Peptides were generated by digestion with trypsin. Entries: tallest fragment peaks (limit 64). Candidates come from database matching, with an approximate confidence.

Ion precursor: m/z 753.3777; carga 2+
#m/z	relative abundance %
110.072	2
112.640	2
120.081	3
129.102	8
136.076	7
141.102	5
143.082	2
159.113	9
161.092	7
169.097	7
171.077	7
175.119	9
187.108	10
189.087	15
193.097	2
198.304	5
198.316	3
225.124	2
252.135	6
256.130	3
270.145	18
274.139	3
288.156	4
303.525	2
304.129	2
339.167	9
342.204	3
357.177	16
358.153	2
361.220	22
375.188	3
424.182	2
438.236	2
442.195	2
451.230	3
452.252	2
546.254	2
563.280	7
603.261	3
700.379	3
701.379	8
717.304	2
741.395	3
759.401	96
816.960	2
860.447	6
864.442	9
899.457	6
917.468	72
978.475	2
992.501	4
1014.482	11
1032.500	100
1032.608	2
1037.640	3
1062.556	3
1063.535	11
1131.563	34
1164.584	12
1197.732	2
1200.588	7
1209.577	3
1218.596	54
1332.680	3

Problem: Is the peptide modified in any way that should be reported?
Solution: No, nothing to report.

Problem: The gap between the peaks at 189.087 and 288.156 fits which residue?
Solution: The match is valine (V): gap 99.069, residue mass 99.068.

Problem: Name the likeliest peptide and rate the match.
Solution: {"TSVSVDGTPVSDSVR": 0.99}

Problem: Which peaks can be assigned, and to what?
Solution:
175.119 → y1
361.220 → y3
563.280 → y5
759.401 → y7
860.447 → y8
917.468 → y9
1032.500 → y10
1131.563 → y11
1218.596 → y12
189.087 → b2
288.156 → b3
375.188 → b4
546.254 → y5-NH3
741.395 → y7-H2O
899.457 → y9-H2O
1014.482 → y10-H2O
1200.588 → y12-H2O
171.077 → b2-H2O
270.145 → b3-H2O
357.177 → b4-H2O
161.092 → a2
159.113 → int SV-CO
169.097 → int SV-H2O
187.108 → int SV
256.130 → int GTP
274.139 → int SVS

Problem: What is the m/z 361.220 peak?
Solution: That peak, m/z 361.220, is y3: the last 3 residues (SVR), charge 1+.